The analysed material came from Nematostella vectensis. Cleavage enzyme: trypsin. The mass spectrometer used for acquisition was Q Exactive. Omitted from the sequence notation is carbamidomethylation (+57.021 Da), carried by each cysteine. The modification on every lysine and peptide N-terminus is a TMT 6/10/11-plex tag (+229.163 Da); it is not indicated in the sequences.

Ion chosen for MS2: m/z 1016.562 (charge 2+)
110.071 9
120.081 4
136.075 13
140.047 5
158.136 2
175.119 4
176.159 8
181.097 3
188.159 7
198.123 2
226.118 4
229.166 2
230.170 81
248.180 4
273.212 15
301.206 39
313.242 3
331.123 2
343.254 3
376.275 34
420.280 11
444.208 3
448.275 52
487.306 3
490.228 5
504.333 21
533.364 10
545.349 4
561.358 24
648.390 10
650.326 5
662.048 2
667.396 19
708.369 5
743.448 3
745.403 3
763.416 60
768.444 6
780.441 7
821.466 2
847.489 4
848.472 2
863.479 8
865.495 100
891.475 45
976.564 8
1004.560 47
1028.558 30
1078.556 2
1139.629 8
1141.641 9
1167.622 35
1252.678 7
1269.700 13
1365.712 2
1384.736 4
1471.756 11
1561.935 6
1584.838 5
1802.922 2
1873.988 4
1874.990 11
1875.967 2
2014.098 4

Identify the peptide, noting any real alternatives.
AFISDQLYPTYQK
Estimated confidence: high
Alternative assignments: n/a

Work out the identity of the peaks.
120.08 → imm(F)
136.08 → imm(Y)
230.17 → intact tag
273.21 → a1
301.21 → b1
331.12 → internal SDQ
376.28 → y1
420.28 → a2
444.21 → internal ISDQ
448.28 → b2
487.31 → y2-17
490.23 → internal PTYQ
504.33 → y2
533.36 → a3
561.36 → b3
648.39 → b4
667.40 → y3
745.40 → b5-18
763.42 → b5
768.44 → y4
847.49 → y5-18
848.47 → y5-17
863.48 → a6
865.50 → y5
891.48 → b6
976.56 → a7
1004.56 → b7
1028.56 → y6
1139.63 → a8
1141.64 → y7
1167.62 → b8
1252.68 → y8-17
1269.70 → y8
1365.71 → b10
1384.74 → y9
1471.76 → y10
1584.84 → y11

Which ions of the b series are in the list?
b1, b2, b3, b4, b5, b6, b7, b8 and b10.

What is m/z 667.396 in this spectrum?
The signal at m/z 667.396 is annotated y3: the last 3 residues (YQK), charge 1+.

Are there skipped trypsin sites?
No.

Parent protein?
Gamma-interferon-inducible lysosomal thiol reductase (NEMVEDRAFT_v1g246231, A7SMR3), residues 42 to 54.